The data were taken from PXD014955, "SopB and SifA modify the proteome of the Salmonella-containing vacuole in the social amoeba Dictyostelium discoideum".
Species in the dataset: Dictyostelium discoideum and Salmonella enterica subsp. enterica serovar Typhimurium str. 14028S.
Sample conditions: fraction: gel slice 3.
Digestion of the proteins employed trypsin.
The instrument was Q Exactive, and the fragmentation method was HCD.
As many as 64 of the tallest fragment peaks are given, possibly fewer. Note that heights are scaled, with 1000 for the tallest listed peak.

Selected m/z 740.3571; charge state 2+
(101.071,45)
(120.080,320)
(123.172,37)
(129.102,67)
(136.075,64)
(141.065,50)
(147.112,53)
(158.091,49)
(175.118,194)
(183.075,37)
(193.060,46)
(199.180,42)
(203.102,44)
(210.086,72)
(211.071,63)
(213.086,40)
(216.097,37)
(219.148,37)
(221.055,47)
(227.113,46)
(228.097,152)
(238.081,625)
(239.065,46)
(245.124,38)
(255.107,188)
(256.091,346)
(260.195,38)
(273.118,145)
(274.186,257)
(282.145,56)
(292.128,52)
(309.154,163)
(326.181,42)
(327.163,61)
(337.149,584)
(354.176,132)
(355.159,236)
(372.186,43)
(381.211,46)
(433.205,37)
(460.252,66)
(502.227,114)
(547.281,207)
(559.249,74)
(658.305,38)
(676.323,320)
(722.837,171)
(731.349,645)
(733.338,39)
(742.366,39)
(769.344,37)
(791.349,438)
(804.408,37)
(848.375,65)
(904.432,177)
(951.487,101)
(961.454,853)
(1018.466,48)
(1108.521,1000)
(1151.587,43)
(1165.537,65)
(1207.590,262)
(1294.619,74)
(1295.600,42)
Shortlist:
#1 [Carbamidomethyl]-QSVFGLDESGEVR - moderate
What each peak is:
(101.071,45) = imm(Q)
(120.080,320) = imm(F)
(123.172,37) = unknown
(129.102,67) = unknown
(136.075,64) = unknown
(141.065,50) = unknown
(147.112,53) = unknown
(158.091,49) = a1
(175.118,194) = y1
(183.075,37) = unknown
(193.060,46) = unknown
(199.180,42) = unknown
(203.102,44) = unknown
(210.086,72) = unknown
(211.071,63) = unknown
(213.086,40) = unknown
(216.097,37) = unknown
(219.148,37) = unknown
(221.055,47) = unknown
(227.113,46) = unknown
(228.097,152) = unknown
(238.081,625) = unknown
(239.065,46) = unknown
(245.124,38) = a2
(255.107,188) = b2-H2O
(256.091,346) = b2-NH3
(260.195,38) = unknown
(273.118,145) = b2
(274.186,257) = y2
(282.145,56) = unknown
(292.128,52) = unknown
(309.154,163) = unknown
(326.181,42) = unknown
(327.163,61) = unknown
(337.149,584) = unknown
(354.176,132) = b3-H2O
(355.159,236) = b3-NH3
(372.186,43) = b3
(381.211,46) = unknown
(433.205,37) = FGLD internal
(460.252,66) = y4
(502.227,114) = b4-NH3
(547.281,207) = y5
(559.249,74) = b5-NH3
(658.305,38) = unknown
(676.323,320) = y6
(722.837,171) = unknown
(731.349,645) = precursor-H2O++
(733.338,39) = unknown
(742.366,39) = unknown
(769.344,37) = unknown
(791.349,438) = y7
(804.408,37) = unknown
(848.375,65) = unknown
(904.432,177) = y8
(951.487,101) = unknown
(961.454,853) = y9
(1018.466,48) = unknown
(1108.521,1000) = y10
(1151.587,43) = unknown
(1165.537,65) = unknown
(1207.590,262) = y11
(1294.619,74) = y12
(1295.600,42) = unknown